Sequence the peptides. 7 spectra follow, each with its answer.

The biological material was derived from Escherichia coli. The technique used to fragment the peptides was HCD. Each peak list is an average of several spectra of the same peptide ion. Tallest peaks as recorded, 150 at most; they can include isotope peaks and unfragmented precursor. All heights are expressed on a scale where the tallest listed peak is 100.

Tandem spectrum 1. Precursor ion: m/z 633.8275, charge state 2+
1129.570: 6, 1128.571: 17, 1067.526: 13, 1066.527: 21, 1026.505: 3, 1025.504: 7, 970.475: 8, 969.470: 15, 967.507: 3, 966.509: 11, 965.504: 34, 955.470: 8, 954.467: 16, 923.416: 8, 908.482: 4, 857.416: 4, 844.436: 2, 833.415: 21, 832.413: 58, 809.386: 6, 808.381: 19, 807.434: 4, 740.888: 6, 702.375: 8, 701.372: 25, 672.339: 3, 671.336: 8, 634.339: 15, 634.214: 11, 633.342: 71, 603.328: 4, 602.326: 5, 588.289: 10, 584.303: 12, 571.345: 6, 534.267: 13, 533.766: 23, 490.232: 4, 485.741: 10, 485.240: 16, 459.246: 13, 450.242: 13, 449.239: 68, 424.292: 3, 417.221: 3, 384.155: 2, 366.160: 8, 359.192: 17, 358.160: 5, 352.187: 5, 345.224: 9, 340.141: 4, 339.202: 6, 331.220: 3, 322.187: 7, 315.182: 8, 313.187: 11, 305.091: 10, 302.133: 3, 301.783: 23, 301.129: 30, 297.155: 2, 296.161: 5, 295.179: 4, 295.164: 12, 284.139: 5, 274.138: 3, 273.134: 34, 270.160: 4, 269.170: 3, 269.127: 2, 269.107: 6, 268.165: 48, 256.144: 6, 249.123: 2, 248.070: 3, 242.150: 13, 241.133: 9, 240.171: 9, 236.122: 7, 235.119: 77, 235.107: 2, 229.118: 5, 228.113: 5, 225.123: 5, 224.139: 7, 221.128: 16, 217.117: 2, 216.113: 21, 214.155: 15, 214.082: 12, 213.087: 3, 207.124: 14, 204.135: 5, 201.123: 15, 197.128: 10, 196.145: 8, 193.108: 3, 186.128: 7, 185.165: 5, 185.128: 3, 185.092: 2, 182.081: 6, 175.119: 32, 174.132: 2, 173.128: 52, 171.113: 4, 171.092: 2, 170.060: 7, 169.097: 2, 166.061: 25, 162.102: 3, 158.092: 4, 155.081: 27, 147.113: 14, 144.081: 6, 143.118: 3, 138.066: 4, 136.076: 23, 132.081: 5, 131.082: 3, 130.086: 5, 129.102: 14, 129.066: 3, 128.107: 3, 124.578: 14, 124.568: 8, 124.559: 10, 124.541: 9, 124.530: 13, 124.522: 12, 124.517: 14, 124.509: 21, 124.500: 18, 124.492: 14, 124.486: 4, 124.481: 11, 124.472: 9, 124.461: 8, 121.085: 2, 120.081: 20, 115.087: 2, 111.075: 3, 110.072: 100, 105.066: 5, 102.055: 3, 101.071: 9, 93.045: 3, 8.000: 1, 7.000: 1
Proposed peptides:
1) QLAPWSPQPDK | fairly high
Modified residues: none
Formula: C58H87N15O17
Peaks accounted for: 101.071 (a1) | 129.102 (y1-18) | 130.086 (y1-17) | 147.113 (y1) | 214.155 (a2) | 224.139 (b2-18) | 225.123 (b2-17) | 242.150 (b2) | 284.139 (y5-17(2+)) | 295.179 (b3-18) | 296.161 (b3-17) | 313.187 (b3) | 359.192 (y3) | 584.303 (y5) | 671.336 (y6) | 672.339 (y6 isotope) | 857.416 (y7) | 954.467 (y8) | 955.470 (y8 isotope) | 1025.504 (y9) | 1026.505 (y9 isotope)

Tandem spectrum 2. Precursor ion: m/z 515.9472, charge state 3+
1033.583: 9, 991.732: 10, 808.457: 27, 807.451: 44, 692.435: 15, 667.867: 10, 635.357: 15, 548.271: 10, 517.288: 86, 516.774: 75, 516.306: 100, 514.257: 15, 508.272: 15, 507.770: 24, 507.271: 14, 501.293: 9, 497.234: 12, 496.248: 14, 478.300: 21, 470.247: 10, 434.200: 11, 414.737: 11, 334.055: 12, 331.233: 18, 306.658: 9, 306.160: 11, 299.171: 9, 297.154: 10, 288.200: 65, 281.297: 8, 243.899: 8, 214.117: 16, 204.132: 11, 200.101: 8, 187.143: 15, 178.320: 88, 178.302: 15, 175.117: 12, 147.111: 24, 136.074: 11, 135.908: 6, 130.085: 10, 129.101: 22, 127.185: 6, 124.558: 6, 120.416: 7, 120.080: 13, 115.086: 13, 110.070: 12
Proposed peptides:
1) QAVTNPQN(+0.98)TLFAIK | high
Modified residues: deamidation on N8
Formula: C69H112N18O22
Peaks accounted for: 120.080 (imm(F)) | 129.101 (y1-18) | 130.085 (y1-17) | 147.111 (y1) | 200.101 (b2) | 299.171 (b3) | 331.233 (y3) | 478.300 (y4) | 496.248 (b5-18) | 497.234 (b5-17) | 507.770 (y9-18(2+)) | 508.272 (y9-18(2+) isotope) | 514.257 (b5) | 692.435 (y6) | 807.451 (y7) | 808.457 (y7 isotope)

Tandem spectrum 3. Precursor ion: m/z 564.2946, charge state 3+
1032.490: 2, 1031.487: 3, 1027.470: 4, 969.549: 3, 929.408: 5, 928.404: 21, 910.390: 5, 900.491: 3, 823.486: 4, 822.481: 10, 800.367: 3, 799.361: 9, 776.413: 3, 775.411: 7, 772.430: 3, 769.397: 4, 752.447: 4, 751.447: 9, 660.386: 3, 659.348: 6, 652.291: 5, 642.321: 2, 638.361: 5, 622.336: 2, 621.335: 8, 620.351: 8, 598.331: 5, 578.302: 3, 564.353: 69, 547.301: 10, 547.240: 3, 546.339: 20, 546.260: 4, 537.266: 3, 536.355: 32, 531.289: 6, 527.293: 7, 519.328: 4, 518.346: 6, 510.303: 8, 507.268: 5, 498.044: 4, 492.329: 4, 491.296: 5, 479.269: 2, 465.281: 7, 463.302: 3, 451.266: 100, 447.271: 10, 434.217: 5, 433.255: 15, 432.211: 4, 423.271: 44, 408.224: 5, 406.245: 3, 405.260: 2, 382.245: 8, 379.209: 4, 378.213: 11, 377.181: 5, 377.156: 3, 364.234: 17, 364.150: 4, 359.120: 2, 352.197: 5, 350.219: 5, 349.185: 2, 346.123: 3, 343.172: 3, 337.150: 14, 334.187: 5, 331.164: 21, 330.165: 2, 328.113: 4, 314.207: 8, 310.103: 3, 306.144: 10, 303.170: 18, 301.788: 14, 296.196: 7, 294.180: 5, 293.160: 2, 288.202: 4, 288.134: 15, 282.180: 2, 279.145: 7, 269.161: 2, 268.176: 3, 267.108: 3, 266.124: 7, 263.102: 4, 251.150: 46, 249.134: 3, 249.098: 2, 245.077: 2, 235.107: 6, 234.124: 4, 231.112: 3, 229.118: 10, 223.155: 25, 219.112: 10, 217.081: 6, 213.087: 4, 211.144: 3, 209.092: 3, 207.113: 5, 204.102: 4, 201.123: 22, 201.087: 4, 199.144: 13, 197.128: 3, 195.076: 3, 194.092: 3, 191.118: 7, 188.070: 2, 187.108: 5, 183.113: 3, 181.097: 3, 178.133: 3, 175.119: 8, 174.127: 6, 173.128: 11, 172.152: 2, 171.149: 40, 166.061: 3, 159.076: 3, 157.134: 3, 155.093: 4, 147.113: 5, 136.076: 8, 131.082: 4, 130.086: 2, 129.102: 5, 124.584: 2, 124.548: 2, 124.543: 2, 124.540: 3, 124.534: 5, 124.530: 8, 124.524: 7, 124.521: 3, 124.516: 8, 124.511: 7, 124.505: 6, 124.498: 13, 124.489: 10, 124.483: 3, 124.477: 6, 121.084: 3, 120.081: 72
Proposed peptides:
1) RADIAANGFDILC(+57.02)VR | fairly high
Modified residues: carbamidomethylation on C13
Formula: C72H119N23O22S
Peaks accounted for: 120.081 (imm(F)) | 121.084 (imm(F) isotope) | 175.119 (y1) | 343.172 (b3) | 379.209 (y6-18(2+)) | 434.217 (y3) | 527.293 (b5) | 547.301 (y4) | 598.331 (b6) | 660.386 (y5) | 769.397 (b8) | 775.411 (y6) | 776.413 (y6 isotope) | 1031.487 (b10) | 1032.490 (b10 isotope)

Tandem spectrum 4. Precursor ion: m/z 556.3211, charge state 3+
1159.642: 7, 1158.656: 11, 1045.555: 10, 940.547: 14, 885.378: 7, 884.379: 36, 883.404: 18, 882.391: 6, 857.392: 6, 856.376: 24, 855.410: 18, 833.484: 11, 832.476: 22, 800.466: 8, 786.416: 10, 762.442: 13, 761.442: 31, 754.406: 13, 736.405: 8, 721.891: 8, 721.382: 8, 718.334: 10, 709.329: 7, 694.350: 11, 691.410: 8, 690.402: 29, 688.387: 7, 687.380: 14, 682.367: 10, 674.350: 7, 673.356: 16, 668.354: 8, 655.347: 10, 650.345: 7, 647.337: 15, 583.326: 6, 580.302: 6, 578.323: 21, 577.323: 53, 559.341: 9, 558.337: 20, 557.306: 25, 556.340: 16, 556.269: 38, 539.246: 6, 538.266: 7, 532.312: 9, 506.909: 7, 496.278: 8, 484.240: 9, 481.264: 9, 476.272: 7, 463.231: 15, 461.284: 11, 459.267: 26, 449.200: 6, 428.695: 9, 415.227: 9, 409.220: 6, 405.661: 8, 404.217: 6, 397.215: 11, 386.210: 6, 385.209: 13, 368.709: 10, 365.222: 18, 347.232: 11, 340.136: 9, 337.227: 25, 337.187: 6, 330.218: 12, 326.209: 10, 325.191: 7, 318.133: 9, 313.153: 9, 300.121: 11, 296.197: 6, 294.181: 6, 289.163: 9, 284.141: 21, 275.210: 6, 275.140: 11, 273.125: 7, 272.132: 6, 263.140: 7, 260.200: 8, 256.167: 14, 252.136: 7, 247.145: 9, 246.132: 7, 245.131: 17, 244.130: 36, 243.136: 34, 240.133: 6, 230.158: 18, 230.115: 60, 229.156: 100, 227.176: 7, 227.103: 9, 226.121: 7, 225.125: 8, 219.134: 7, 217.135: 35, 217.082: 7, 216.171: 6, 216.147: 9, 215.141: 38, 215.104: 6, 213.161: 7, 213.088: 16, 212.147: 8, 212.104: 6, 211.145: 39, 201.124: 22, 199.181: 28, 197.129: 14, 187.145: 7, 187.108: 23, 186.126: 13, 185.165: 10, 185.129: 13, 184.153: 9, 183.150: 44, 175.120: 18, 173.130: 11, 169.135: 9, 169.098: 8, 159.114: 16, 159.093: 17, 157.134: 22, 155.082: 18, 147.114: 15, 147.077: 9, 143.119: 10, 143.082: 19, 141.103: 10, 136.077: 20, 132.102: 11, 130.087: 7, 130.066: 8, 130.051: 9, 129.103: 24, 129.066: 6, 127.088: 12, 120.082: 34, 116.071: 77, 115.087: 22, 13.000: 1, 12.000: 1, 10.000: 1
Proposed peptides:
1) QAQLDVVILEVGLGGR | fairly high
Modified residues: none
Formula: C73H127N21O23
Peaks accounted for: 175.120 (y1) | 272.132 (y3-17) | 289.163 (y3) | 459.267 (y5) | 538.266 (b5-18) | 539.246 (b5-17) | 558.337 (y6) | 559.341 (y6 isotope) | 655.347 (b6) | 687.380 (y7) | 688.387 (y7 isotope) | 736.405 (b7-18) | 754.406 (b7) | 761.442 (y15-17(2+)) | 800.466 (y8)

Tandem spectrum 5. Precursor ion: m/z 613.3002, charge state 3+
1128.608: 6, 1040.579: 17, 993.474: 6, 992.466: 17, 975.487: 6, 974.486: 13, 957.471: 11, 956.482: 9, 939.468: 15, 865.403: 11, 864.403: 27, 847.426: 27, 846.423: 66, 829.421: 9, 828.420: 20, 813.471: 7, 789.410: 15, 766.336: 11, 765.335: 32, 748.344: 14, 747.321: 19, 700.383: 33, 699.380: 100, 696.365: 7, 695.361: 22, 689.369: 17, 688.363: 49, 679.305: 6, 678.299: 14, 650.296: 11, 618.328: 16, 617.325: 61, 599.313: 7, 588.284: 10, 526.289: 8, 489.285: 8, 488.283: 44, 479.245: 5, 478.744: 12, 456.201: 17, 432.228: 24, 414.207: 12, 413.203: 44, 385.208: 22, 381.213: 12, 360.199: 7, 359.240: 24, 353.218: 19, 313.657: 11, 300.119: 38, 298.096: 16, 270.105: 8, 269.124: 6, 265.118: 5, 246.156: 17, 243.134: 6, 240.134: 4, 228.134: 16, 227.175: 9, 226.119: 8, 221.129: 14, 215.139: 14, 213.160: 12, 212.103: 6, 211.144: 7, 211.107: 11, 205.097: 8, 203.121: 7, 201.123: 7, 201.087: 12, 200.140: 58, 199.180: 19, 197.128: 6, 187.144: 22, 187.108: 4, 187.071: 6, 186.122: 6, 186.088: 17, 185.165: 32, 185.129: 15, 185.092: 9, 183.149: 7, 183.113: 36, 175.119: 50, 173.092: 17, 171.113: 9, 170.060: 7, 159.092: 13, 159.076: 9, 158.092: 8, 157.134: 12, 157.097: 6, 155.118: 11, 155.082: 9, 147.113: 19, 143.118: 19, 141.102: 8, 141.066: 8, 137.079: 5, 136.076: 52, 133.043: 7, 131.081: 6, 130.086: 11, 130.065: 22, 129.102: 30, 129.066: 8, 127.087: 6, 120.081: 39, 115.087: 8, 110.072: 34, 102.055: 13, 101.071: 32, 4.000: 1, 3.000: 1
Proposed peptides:
1) Q(-17.03)VGLC(+57.02)HSVQGTAEELAR | high
Modified residues: cyclisation to pyroglutamate on Q1 and carbamidomethylation on C5
Formula: C76H124N24O27S
Peaks accounted for: 101.071 (imm(Q)) | 102.055 (imm(E)) | 110.072 (imm(H)) | 133.043 (imm(C(cam))) | 158.092 (y1-17) | 175.119 (y1) | 183.113 (a2) | 211.107 (b2) | 240.134 (a3) | 246.156 (y2) | 353.218 (a4) | 359.240 (y3) | 381.213 (b4) | 478.744 (y9-18(2+)) | 479.245 (y9-18(2+) isotope) | 488.283 (y4) | 489.285 (y4 isotope) | 599.313 (y5-18) | 617.325 (y5) | 618.328 (y5 isotope) | 678.299 (b6) | 679.305 (b6 isotope) | 688.363 (y6) | 689.369 (y6 isotope) | 747.321 (b7-18) | 765.335 (b7) | 766.336 (b7 isotope) | 789.410 (y7) | 828.420 (y8-18) | 829.421 (y8-18 isotope) | 846.423 (y8) | 847.426 (y8 isotope) | 864.403 (b8) | 865.403 (b8 isotope) | 956.482 (y9-18) | 957.471 (y9-17) | 974.486 (y9) | 975.487 (y9 isotope) | 992.466 (b9) | 993.474 (b9 isotope)

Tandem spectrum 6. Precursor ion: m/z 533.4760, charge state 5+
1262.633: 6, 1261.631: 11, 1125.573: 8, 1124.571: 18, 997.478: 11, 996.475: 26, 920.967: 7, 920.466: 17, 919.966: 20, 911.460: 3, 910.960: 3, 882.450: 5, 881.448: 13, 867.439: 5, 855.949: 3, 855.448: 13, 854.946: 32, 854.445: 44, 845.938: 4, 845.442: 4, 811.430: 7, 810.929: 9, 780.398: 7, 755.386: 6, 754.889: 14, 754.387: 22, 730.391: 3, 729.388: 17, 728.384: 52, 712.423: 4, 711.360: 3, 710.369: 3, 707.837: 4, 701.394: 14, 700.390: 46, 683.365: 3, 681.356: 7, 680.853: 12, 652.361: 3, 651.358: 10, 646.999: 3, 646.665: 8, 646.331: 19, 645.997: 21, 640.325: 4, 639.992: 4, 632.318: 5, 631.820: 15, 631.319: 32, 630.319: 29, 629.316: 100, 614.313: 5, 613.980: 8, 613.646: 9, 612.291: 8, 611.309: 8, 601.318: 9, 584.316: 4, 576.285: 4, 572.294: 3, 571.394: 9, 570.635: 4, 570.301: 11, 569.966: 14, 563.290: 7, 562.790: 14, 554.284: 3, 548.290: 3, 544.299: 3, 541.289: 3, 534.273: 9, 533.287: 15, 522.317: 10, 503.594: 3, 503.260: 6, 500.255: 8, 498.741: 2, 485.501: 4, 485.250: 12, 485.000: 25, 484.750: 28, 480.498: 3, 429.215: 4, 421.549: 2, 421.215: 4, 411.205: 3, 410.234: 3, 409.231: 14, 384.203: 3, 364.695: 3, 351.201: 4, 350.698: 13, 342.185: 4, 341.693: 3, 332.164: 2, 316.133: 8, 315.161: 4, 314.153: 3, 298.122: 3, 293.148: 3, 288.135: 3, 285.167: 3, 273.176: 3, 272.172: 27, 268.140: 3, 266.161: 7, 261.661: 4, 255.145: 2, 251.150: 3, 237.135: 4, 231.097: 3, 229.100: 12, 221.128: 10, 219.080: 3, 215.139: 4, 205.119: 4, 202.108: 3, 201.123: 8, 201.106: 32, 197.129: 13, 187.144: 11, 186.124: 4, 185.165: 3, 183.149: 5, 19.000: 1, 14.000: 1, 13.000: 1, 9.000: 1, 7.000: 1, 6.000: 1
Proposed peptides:
1) QRTWGVPMSLFVHKDTEELHPR | high
Modified residues: none
Formula: C119H183N35O33S
Peaks accounted for: 197.129 (int VP) | 201.106 (int PM-28) | 201.123 (int SL) | 202.108 (int PM-28 isotope) | 205.119 (y3(2+)) | 219.080 (int MS) | 229.100 (int PM) | 231.097 (int TE) | 237.135 (int VH) | 251.150 (int LH) | 255.145 (y2-17) | 261.661 (y4(2+)) | 266.161 (int HK) | 268.140 (b2-17) | 272.172 (y2) | 273.176 (y2 isotope) | 285.167 (b2) | 288.135 (int TW) | 298.122 (int PMS-18) | 314.153 (int MSL-18) | 315.161 (b5(2+)) | 316.133 (int PMS) | 332.164 (int MSL) | 364.695 (b6(2+)) | 384.203 (int FVH) | 409.231 (y3) | 410.234 (y3 isotope) | 421.215 (y10(3+)) | 421.549 (y10(3+) isotope) | 429.215 (int PMSL) | 498.741 (y8(2+)) | 503.260 (y12(3+)) | 503.594 (y12(3+) isotope) | 522.317 (y4) | 544.299 (a4) | 554.284 (b4-18) | 562.790 (y9(2+)) | 563.290 (y9(2+) isotope) | 569.966 (y14(3+)) | 570.301 (y14(3+) isotope) | 570.635 (y14(3+) 2nd isotope) | 572.294 (b4) | 576.285 (int PMSLF) | 601.318 (a5) | 611.309 (b5-18) | 612.291 (b5-17) | 613.646 (y15(3+)) | 613.980 (y15(3+) isotope) | 614.313 (y15(3+) 2nd isotope) | 629.316 (b5) | 630.319 (b5 isotope) | 631.319 (y10(2+)) | 631.820 (y10(2+) isotope) | 632.318 (y10(2+) 2nd isotope) | 645.997 (y16(3+)) | 646.331 (y16(3+) isotope) | 646.665 (y16(3+) 2nd isotope) | 646.999 (y16(3+) 3rd isotope) | 651.358 (y5) | 652.361 (y5 isotope) | 680.853 (y11(2+)) | 681.356 (y11(2+) isotope) | 700.390 (a6) | 701.394 (a6 isotope) | 710.369 (b6-18) | 711.360 (b6-17) | 728.384 (b6) | 729.388 (b6 isotope) | 730.391 (b6 2nd isotope) | 754.387 (y12(2+)) | 754.889 (y12(2+) isotope) | 755.386 (y12(2+) 2nd isotope) | 780.398 (y6) | 810.929 (y13(2+)) | 811.430 (y13(2+) isotope) | 845.442 (y14-18(2+)) | 845.938 (y14-18(2+) isotope) | 854.445 (y14(2+)) | 854.946 (y14(2+) isotope) | 855.448 (y14(2+) 2nd isotope) | 855.949 (y14(2+) 3rd isotope) | 881.448 (y7) | 882.450 (y7 isotope) | 910.960 (y15-18(2+)) | 911.460 (y15-18(2+) isotope) | 919.966 (y15(2+)) | 920.466 (y15(2+) isotope) | 920.967 (y15(2+) 2nd isotope) | 996.475 (y8) | 997.478 (y8 isotope) | 1124.571 (y9) | 1125.573 (y9 isotope) | 1261.631 (y10) | 1262.633 (y10 isotope)

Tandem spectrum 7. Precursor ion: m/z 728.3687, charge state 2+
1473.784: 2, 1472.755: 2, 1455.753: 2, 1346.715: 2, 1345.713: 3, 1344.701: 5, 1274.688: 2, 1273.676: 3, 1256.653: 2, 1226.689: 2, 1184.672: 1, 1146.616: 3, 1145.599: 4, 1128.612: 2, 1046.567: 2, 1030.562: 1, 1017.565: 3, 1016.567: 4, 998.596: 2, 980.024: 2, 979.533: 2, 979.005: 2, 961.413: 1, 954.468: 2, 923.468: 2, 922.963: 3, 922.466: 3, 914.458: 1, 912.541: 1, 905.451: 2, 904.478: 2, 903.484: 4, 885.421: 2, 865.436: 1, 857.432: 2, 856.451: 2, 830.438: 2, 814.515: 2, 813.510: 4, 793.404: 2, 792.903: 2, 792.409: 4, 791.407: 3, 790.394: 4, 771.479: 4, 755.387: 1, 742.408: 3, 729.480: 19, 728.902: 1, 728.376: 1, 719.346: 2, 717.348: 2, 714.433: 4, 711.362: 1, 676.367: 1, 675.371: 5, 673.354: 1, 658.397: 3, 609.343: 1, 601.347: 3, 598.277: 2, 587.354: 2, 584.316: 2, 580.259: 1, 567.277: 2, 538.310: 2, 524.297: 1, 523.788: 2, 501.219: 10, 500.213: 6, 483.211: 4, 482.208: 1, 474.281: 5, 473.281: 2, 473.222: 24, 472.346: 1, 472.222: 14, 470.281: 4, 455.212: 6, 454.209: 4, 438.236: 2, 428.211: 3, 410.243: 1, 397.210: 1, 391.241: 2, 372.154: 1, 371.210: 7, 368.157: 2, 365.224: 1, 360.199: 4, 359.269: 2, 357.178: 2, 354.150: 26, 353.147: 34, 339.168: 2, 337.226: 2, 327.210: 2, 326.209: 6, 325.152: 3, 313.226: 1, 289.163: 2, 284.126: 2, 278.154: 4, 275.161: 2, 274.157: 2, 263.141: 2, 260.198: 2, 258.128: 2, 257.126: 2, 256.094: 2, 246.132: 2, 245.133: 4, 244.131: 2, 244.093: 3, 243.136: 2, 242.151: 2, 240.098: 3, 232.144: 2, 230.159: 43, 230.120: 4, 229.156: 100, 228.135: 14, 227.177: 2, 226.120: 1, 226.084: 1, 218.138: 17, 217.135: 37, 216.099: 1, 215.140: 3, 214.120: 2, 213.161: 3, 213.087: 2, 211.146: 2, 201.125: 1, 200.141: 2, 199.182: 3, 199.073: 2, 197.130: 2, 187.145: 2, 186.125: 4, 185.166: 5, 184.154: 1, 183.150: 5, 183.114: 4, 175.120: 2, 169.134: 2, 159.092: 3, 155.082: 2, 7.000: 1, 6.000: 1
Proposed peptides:
1) Q(-17.03)AQELIDHFIMK | fairly high
Modified residues: cyclisation to pyroglutamate on Q1
Formula: C66H102N16O19S
Peaks accounted for: 155.082 (a2) | 278.154 (y2) | 391.241 (y3) | 538.310 (y4) | 675.371 (y5) | 676.367 (y5 isotope) | 728.376 (prec(2+)) | 790.394 (y6) | 791.407 (y6 isotope) | 903.484 (y7) | 904.478 (y7 isotope) | 1016.567 (y8) | 1017.565 (y8 isotope) | 1145.599 (y9) | 1146.616 (y9 isotope) | 1256.653 (y10-17) | 1273.676 (y10) | 1274.688 (y10 isotope) | 1344.701 (y11) | 1345.713 (y11 isotope) | 1346.715 (y11 2nd isotope) | 1455.753 (prec)